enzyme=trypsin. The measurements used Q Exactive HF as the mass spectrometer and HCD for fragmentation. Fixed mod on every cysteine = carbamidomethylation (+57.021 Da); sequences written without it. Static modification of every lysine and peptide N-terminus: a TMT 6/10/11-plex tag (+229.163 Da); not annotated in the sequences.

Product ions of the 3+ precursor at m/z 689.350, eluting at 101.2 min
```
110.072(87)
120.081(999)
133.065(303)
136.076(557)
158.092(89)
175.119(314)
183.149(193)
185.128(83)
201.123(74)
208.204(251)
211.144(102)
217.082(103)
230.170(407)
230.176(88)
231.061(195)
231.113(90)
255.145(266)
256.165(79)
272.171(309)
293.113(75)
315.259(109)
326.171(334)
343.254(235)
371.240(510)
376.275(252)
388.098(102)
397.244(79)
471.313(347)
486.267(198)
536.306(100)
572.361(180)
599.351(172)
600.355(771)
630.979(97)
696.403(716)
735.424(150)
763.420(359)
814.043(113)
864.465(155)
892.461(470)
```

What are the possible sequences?
IQEYEFTDDPIDVPR
Match probability: 0.99

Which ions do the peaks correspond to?
120.08 (Imm-F) | 136.08 (Imm-Y) | 158.09 (y1-NH3) | 175.12 (y1) | 183.15 (internal PI-CO) | 211.14 (internal PI) | 217.08 (internal TD) | 230.17 (cleaved tag) | 231.06 (internal DD) | 255.15 (y2-NH3) | 272.17 (y2) | 293.11 (internal EY) | 315.26 (a1) | 326.17 (internal DPI) | 343.25 (b1) | 371.24 (y3) | 471.31 (b2) | 486.27 (y4) | 572.36 (a3) | 599.35 (y5) | 600.36 (b3) | 696.40 (y6) | 735.42 (a4) | 763.42 (b4) | 864.47 (a5) | 892.46 (b5)